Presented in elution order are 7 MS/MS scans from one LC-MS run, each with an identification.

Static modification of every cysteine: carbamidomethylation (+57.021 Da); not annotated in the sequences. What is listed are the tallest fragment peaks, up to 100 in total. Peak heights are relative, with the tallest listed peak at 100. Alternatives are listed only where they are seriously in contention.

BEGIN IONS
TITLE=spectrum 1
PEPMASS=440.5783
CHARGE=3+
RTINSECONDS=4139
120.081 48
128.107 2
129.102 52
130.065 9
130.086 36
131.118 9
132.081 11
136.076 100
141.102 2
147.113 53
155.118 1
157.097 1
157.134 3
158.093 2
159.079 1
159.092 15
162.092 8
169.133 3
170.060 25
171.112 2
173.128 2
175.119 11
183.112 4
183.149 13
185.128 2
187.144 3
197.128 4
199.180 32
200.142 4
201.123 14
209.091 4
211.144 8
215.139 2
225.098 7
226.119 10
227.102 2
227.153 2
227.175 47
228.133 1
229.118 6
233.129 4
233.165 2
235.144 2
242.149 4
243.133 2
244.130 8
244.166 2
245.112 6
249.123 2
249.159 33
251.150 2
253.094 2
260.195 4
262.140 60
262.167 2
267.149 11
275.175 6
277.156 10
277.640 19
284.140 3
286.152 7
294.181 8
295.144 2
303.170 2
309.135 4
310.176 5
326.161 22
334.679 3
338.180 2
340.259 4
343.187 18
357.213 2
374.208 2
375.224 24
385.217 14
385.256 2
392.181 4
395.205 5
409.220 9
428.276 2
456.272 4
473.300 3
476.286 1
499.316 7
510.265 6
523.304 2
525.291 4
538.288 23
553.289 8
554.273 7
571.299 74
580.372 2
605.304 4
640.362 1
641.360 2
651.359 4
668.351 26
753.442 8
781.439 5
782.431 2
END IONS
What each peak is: y(1) +K (147.113) | y(2) +D (262.140) | y(3) +L (375.224) | y(4) +Y (538.288) | b(2) +WR (343.187) | b(3) +I (456.272) | b(4) +D (571.299) | b(4) 2+ (286.152) | b(5) +P (668.351) | b(5) 2+ (334.679) | b(6) +L (781.439) | y(1)-H2O (129.102) | y(1)-NH3 (130.086) | y(2)-H2O (244.130) | y(2)-NH3 (245.112) | y(3)-H2O (357.213) | b(2)-NH3 (326.161) | b(4)-H2O (553.289) | b(4)-NH3 (554.273) | b(4)-NH3 2+ (277.640) | a(3) (428.276) | a(6) (753.442) | int. PL-CO (183.149) | int. ID-CO (201.123) | int. PL (211.144) | int. ID (229.118) | int. LY-CO (249.159) | int. LY (277.156) | int. PLY (374.208) | int. RID (385.217) | int. YLD (392.181) | imm. Y (136.076) | imm. W (159.092)
Candidates, best first:
* WRIDPLYLDK at M+1 (very strong, 99%)
Calculated monoisotopic mass: 1317.7081 Da
Bonds covered: 8 of 9
Protein match: TPR domain protein (TDE_1244, Q73NB1)

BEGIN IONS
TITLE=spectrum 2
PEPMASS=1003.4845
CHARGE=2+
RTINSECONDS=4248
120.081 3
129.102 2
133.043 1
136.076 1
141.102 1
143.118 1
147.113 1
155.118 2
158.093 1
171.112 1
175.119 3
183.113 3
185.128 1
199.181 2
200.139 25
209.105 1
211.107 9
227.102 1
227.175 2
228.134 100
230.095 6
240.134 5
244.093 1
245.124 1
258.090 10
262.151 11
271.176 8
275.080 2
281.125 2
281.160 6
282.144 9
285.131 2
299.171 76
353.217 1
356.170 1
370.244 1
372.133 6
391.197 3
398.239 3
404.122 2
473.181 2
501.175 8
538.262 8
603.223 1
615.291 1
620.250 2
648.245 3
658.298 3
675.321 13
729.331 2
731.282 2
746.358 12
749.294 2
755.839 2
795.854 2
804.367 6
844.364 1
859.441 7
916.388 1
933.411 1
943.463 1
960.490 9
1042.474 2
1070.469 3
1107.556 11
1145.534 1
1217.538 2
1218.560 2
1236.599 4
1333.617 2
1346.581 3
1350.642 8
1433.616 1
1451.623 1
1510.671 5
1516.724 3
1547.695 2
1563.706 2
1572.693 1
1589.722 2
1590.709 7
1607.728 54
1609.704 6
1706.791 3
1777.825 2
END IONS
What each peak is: y(1) +R (175.119) | y(2) +S (262.151) | y(3) +E (391.197) | y(4) +F (538.262) | y(5) +H (675.321) | y(6) +A (746.358) | y(7) +L (859.441) | y(8) +T (960.490) | y(9) +F (1107.556) | y(10) +E (1236.599) | y(11) +N (1350.642) | y(12) +C (1510.671) | y(12) 2+ (755.839) | y(13) +P (1607.728) | y(13) 2+ (804.367) | y(14) +V (1706.791) | y(15) +A (1777.825) | b(2) +NL (228.134) | b(3) +A (299.171) | b(4) +V (398.239) | y(1)-NH3 (158.093) | y(2)-NH3 (245.124) | y(5)-NH3 (658.298) | y(6)-NH3 (729.331) | y(8)-NH3 (943.463) | y(11)-NH3 (1333.617) | y(13)-H2O (1589.722) | y(13)-NH3 (1590.709) | y(13)-NH3 2+ (795.854) | b(2)-NH3 (211.107) | b(3)-H2O (281.160) | b(3)-NH3 (282.144) | a(2) (200.139) | a(3) (271.176) | a(4) (370.244) | int. AV-CO (143.118) | int. AV (171.112) | int. LA (185.128) | int. AH (209.105) | int. PC-CO (230.095) | int. NE (244.093) | int. PC (258.090) | int. CN (275.080) | int. AHF (356.170) | int. PCN (372.133) | int. CNE (404.122) | int. PCNE (501.175) | int. PCNEF (648.245) | int. PCNEFT (749.294) | imm. F (120.081) | imm. C(cam) (133.043)
Candidates, best first:
* NLAVPCNEFTLAHFESR at M+1 (very strong, 99%)
Calculated monoisotopic mass: 2003.9523 Da
Bonds covered: 15 of 16
Protein match: Large ribosomal subunit protein bL9 (rplI, Q73M35)

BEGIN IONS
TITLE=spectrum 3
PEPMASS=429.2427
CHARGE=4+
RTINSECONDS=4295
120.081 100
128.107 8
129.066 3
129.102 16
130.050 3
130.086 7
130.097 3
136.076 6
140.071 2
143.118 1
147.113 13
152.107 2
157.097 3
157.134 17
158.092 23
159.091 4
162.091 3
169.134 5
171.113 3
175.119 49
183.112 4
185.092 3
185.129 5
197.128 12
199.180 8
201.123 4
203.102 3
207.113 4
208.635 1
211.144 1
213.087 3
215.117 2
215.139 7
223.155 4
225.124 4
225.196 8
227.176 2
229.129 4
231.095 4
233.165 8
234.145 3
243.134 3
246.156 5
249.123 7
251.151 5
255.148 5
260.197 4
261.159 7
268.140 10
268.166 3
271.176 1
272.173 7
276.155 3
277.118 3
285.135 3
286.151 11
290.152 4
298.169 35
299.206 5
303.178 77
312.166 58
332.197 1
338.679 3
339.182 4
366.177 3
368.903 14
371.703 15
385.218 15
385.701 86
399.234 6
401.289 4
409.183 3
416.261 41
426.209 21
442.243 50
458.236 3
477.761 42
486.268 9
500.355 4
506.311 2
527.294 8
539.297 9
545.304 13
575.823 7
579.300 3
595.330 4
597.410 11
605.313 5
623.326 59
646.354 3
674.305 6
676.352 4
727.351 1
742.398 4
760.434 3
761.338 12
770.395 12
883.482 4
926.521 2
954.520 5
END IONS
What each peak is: y(1) +R (175.119) | y(2) +A (246.156) | y(3) +G (303.178) | y(4) +L (416.261) | y(4) 2+ (208.635) | y(5) +E (545.304) | y(6) +T (646.354) | b(3) +RLD (385.218) | b(4) +T (486.268) | b(5) +H (623.326) | b(5) 2+ (312.166) | b(6) +F (770.395) | b(6) 2+ (385.701) | b(7) +L (883.482) | b(7) 2+ (442.243) | b(8) +A (954.520) | b(8) 2+ (477.761) | y(1)-NH3 (158.092) | y(2)-NH3 (229.129) | y(3)-NH3 (286.151) | y(4)-NH3 (399.234) | y(5)-H2O (527.294) | b(5)-H2O (605.313) | b(10)-H2O 2+ (575.823) | a(5) (595.330) | a(6) (742.398) | a(8) (926.521) | int. GA (129.066) | int. LG-CO (143.118) | int. LA-CO (157.134) | int. LG (171.113) | int. LA (185.129) | int. LT-H2O (197.128) | int. LT (215.139) | int. EL-H2O (225.124) | int. FL-CO (233.165) | int. EL (243.134) | int. FL (261.159) | int. HF (285.135) | int. FLA (332.197) | imm. F (120.081)
Candidates, best first:
* RLDTHFLALTELGAR at M+1 (very strong, 99%)
Calculated monoisotopic mass: 1711.9370 Da
Bonds covered: 12 of 14
Protein match: UDP-N-acetylglucosamine 1-carboxyvinyltransferase (murA, Q73Q03)

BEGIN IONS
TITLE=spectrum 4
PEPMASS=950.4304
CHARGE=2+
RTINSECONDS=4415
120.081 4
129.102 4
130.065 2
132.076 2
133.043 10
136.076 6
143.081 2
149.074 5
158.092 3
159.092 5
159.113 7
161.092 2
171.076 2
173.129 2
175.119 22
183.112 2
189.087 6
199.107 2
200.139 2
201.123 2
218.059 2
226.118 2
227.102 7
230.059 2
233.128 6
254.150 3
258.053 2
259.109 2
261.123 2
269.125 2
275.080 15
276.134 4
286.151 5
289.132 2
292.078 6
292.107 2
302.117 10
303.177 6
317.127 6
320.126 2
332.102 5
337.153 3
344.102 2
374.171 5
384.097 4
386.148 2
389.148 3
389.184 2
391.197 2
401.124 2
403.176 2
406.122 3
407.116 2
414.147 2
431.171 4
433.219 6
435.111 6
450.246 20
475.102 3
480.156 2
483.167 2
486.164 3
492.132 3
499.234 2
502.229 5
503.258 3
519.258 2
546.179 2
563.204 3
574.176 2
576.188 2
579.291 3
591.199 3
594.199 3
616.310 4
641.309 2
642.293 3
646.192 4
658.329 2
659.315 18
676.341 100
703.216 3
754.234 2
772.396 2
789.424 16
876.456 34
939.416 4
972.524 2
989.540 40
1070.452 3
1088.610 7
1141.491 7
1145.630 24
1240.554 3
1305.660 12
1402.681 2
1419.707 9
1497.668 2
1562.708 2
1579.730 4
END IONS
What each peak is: y(1) +R (175.119) | y(2) +Q (303.177) | y(3) +F (450.246) | y(4) +E (579.291) | y(5) +P (676.341) | y(6) +I (789.424) | y(7) +S (876.456) | y(8) +L (989.540) | y(9) +V (1088.610) | y(10) +G (1145.630) | y(11) +C (1305.660) | y(12) +N (1419.707) | y(13) +C (1579.730) | b(2) +ST (189.087) | b(3) +M (320.126) | b(4) +C (480.156) | b(5) +N (594.199) | b(6) +C (754.234) | y(1)-NH3 (158.092) | y(2)-NH3 (286.151) | y(3)-NH3 (433.219) | y(5)-H2O (658.329) | y(5)-NH3 (659.315) | y(6)-NH3 (772.396) | y(12)-NH3 (1402.681) | y(13)-NH3 (1562.708) | b(2)-H2O (171.076) | b(3)-H2O (302.117) | b(5)-H2O (576.188) | a(2) (161.092) | int. LS-CO (173.129) | int. LS-H2O (183.112) | int. PE-CO (199.107) | int. LS (201.123) | int. CG (218.059) | int. PE (227.102) | int. CN (275.080) | int. FQ (276.134) | int. MC (292.078) | int. CGV (317.127) | int. NCG (332.102) | int. PEF (374.171) | int. MCN (406.122) | int. NCGV (431.171) | int. CNC (435.111) | int. CNCG (492.132) | int. PEFQ (502.229) | imm. F (120.081) | imm. C(cam) (133.043)
Candidates, best first:
* STMCNCGVLSIPEFQR at M+1 (very strong, 99%)
Calculated monoisotopic mass: 1897.8485 Da
Bonds covered: 14 of 15
Protein match: Inosine-5'-monophosphate dehydrogenase (guaB, Q73JB0)

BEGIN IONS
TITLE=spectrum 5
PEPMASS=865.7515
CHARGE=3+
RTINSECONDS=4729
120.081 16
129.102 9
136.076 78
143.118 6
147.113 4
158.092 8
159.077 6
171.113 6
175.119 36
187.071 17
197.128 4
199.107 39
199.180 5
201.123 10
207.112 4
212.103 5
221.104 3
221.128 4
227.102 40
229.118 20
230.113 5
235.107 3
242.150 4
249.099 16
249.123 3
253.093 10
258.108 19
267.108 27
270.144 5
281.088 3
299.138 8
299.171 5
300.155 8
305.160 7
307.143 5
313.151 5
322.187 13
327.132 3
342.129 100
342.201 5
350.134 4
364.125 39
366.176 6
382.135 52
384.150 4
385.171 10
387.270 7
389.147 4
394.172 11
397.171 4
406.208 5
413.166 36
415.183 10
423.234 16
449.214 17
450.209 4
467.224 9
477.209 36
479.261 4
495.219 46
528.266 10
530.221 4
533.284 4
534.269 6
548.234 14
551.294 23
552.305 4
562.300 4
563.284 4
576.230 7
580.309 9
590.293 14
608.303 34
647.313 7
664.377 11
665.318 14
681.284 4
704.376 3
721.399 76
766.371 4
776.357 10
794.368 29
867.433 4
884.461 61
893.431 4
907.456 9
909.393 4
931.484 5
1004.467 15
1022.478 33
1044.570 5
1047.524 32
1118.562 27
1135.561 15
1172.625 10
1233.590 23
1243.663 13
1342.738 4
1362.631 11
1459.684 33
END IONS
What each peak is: y(1) +R (175.119) | y(2) +F (322.187) | y(3) +T (423.234) | y(4) +Q (551.294) | y(5) +I (664.377) | y(6) +G (721.399) | y(7) +Y (884.461) | y(8) +Y (1047.524) | y(9) +A (1118.562) | y(10) +D (1233.590) | y(11) +E (1362.631) | y(12) +P (1459.684) | b(2) +EH (267.108) | b(3) +D (382.135) | b(4) +L (495.219) | b(5) +L (608.303) | b(6) +G (665.318) | b(7) +E (794.368) | b(8) +L (907.456) | b(9) +D (1022.478) | b(10) +I (1135.561) | y(1)-NH3 (158.092) | y(2)-NH3 (305.160) | y(3)-NH3 (406.208) | y(4)-H2O (533.284) | y(4)-NH3 (534.269) | y(6)-NH3 (704.376) | y(7)-NH3 (867.433) | b(2)-H2O (249.099) | b(3)-H2O (364.125) | b(4)-H2O (477.209) | b(5)-H2O (590.293) | b(6)-H2O (647.313) | b(7)-H2O (776.357) | b(9)-H2O (1004.467) | a(4) (467.224) | a(5) (580.309) | a(7) (766.371) | int. LG-CO (143.118) | int. GE-CO (159.077) | int. LG (171.113) | int. GE (187.071) | int. PE-CO (199.107) | int. DL-CO (201.123) | int. AY-CO (207.112) | int. QT-H2O (212.103) | int. TF-CO (221.128) | int. PE (227.102) | int. DL (229.118) | int. QT (230.113) | int. AY (235.107) | int. IQ (242.150) | int. TF (249.123) | int. HD (253.093) | int. YY-CO (299.138) | int. GIQ (299.171) | int. LGE (300.155) | int. YY (327.132) | int. PED (342.129) | int. DLL (342.201) | int. DAY (350.134) | int. HDL (366.176) | int. PEDA (413.166) | int. GELD (415.183) | int. HDLL (479.261) | int. PEDAY (576.230) | imm. F (120.081) | imm. Y (136.076)
Candidates, best first:
* EHDLLGELDIPEDAYYGIQTFR at M+1 (very strong, 99%)
Calculated monoisotopic mass: 2593.2336 Da
Bonds covered: 20 of 21
Protein match: Aspartate ammonia-lyase, putative (TDE_1993, Q73L72)

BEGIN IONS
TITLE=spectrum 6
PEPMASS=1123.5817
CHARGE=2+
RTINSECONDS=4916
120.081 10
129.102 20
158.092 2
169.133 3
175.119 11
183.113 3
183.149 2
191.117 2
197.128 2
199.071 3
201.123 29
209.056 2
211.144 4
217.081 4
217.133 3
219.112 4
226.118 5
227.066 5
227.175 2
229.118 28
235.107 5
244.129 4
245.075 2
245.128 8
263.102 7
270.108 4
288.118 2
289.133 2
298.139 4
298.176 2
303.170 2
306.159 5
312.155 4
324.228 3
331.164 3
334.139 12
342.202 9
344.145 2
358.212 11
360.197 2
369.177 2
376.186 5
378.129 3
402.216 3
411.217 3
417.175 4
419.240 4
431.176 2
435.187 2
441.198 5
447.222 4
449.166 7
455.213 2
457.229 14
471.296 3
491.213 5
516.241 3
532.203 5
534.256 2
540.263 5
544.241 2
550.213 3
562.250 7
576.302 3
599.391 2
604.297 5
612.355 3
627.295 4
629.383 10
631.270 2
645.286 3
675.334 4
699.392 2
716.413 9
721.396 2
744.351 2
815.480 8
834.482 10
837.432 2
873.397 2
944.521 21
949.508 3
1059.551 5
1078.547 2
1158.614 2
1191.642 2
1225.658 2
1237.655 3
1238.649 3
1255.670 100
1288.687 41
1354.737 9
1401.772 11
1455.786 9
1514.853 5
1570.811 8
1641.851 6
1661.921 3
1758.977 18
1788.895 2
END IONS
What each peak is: y(1) +R (175.119) | y(2) +M (306.159) | y(3) +I (419.240) | y(5) +PI (629.383) | y(6) +S (716.413) | y(7) +V (815.480) | y(8) +E (944.521) | y(9) +D (1059.551) | y(10) +V (1158.614) | y(11) +P (1255.670) | y(12) +V (1354.737) | y(13) +T (1455.786) | y(14) +D (1570.811) | y(15) +A (1641.851) | b(2) +DI (229.118) | b(3) +L (342.202) | b(4) +D (457.229) | b(5) +F (604.297) | b(6) +A (675.334) | y(1)-NH3 (158.092) | y(2)-NH3 (289.133) | y(3)-NH3 (402.216) | y(5)-NH3 (612.355) | y(11)-H2O (1237.655) | y(11)-NH3 (1238.649) | b(8)-H2O (873.397) | a(2) (201.123) | a(5) (576.302) | int. VP-CO (169.133) | int. PI-CO (183.149) | int. FA-CO (191.117) | int. VP (197.128) | int. DT-H2O (199.071) | int. PI (211.144) | int. DT (217.081) | int. FA (219.112) | int. DE-H2O (227.066) | int. IL (227.175) | int. DF-CO (235.107) | int. DE (245.075) | int. DF (263.102) | int. ADT-H2O (270.108) | int. ADT (288.118) | int. TVP (298.176) | int. PVD (312.155) | int. PII (324.228) | int. DFA (334.139) | int. VDE (344.145) | int. LDF (376.186) | int. DEVS (431.176) | int. FADT (435.187) | int. PVDE (441.198) | int. LDFA (447.222) | int. DFAD (449.166) | int. PVDEV (540.263) | int. PVDEVS (627.295) | imm. F (120.081)
Candidates, best first:
* DILDFADTVPVDEVSPIIMR at M+1 (very strong, 99%)
Calculated monoisotopic mass: 2244.1348 Da
Bonds covered: 17 of 19
Protein match: UPF0597 protein TDE_2144 (TDE_2144, Q73KS3)

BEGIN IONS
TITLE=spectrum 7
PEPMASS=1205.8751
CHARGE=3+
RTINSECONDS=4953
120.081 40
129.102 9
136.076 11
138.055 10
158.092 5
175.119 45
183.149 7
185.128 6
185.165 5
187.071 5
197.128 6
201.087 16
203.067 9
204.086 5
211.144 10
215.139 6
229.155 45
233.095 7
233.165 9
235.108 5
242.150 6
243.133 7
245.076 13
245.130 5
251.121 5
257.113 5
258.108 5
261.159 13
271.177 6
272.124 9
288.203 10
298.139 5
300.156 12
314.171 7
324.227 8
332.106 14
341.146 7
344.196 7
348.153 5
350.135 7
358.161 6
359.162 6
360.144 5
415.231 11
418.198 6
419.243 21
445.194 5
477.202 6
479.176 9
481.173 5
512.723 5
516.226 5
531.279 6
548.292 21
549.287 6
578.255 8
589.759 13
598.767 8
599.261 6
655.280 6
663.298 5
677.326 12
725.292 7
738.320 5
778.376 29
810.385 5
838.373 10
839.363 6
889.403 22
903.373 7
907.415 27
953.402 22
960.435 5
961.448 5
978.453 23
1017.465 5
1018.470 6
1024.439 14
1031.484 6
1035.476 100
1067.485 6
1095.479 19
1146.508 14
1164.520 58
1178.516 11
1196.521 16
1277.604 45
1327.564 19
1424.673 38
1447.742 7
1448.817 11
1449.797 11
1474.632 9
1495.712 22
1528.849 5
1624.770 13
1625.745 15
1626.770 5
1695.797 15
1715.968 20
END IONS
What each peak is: y(1) +R (175.119) | y(2) +I (288.203) | y(3) +M (419.243) | y(4) +E (548.292) | y(5) +E (677.326) | y(6) +T (778.376) | y(7) +E (907.415) | y(8) +A (978.453) | y(9) +G (1035.476) | y(10) +E (1164.520) | y(11) +L (1277.604) | y(12) +F (1424.673) | y(13) +A (1495.712) | y(15) +AE (1695.797) | b(4) (578.255) | b(5) +M[Oxidation] (725.292) | b(6) +I (838.373) | b(7) +D (953.402) | b(7) 2+ (477.202) | b(8) +A (1024.439) | b(8) 2+ (512.723) | b(9) +A (1095.479) | b(10) +T (1196.521) | b(10) 2+ (598.767) | b(11) +M (1327.564) | b(12) +F (1474.632) | b(15) 2+ +SDE (903.373) | y(1)-NH3 (158.092) | y(2)-NH3 (271.177) | y(7)-H2O (889.403) | y(8)-H2O (960.435) | y(9)-H2O (1017.465) | y(10)-H2O (1146.508) | b(9)-CH4SO (1031.484) | b(10)-H2O (1178.516) | b(10)-H2O 2+ (589.759) | b(11)-H2O 2+ (655.280) | a(6) (810.385) | a(9) (1067.485) | int. LA (185.128) | int. DA (187.071) | int. AE (201.087) | int. SD (203.067) | int. EL-CO (215.139) | int. TM (233.095) | int. FL-CO (233.165) | int. FS (235.108) | int. EL (243.133) | int. DE (245.076) | int. MI (245.130) | int. DAA (258.108) | int. FL (261.159) | int. AEA (272.124) | int. IDA (300.156) | int. ELA (314.171) | int. SDE (332.106) | int. EAF (348.153) | int. FSD (350.135) | int. DEL (358.161) | int. SDEL (445.194) | int. FSDE (479.176) | int. MFSD (481.173) | imm. F (120.081) | imm. Y (136.076) | y(9)-H2O M+1 (1018.470)
Candidates, best first:
* YREEM[Oxidation]IDAATMFSDELAEAFLEGAETEEMIR at M+2 (very strong, 99%)
Calculated monoisotopic mass: 3612.5946 Da
Bonds covered: 24 of 30
Protein match: Elongation factor G 2 (fusA2, Q73NV3)

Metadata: Sample species: Treponema denticola ATCC 35405. Recorded for this sample: strain: ATCC 35405. Protein digestion was performed with trypsin. Instrument for these spectra: Q Exactive.